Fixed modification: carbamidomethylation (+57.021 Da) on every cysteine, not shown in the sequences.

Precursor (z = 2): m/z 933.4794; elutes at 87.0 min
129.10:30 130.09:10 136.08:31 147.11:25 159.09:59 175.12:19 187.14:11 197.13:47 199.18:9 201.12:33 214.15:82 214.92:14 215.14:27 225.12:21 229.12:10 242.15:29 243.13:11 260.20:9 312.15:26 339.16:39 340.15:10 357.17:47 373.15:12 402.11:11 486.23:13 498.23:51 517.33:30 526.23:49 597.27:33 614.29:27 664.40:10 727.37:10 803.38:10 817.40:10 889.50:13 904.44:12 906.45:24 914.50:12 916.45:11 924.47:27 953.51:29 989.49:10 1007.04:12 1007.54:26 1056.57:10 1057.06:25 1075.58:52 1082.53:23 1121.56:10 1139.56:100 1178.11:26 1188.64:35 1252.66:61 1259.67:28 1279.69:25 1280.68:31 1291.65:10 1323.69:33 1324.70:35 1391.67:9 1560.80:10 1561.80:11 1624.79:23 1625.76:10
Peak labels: [(147.11, "y1 +K"), (260.20, "y2 +L"), (517.33, "y5 +GSL"), (664.40, "y6 +F"), (953.51, "y9 +AM(ox)A"), (1082.53, "y10 +E"), (1139.56, "y11 +G"), (1252.66, "y12 +L"), (1323.69, "y13 +A"), (1624.79, "y15 +DW"), (242.15, "b2 +QI"), (357.17, "b3 +D"), (614.29, "b5 +WA"), (727.37, "b6 +L"), (129.10, "y1-H2O"), (130.09, "y1-NH3"), (1121.56, "y11-H2O"), (225.12, "b2-NH3"), (339.16, "b3-H2O"), (340.15, "b3-NH3"), (526.23, "b4-NH3"), (597.27, "b5-NH3"), (214.15, "a2"), (924.47, "precursor-H2O 2+"), (201.12, "int. SL"), (229.12, "int. ID"), (373.15, "int. DWA"), (486.23, "int. IDWA"), (159.09, "immonium W"), (1324.70, "y13 iso1")]
Assignment: QIDWALGEAM(ox)AFGSLLK
ID confidence: almost certain, 99%
Could also be: -
Calculated monoisotopic mass: 1864.9393 Da
Matched intensity: 58%
Backbone bonds with an ion: 11 of 16
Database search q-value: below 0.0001
Residues the ladder does not order: Q1-I2, A9-A11, G13-L15

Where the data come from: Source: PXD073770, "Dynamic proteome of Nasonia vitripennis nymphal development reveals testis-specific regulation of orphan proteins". In terms of species, the sample is from Nasonia vitripennis. The proteins were cleaved with trypsin. Spectra from Q Exactive HF.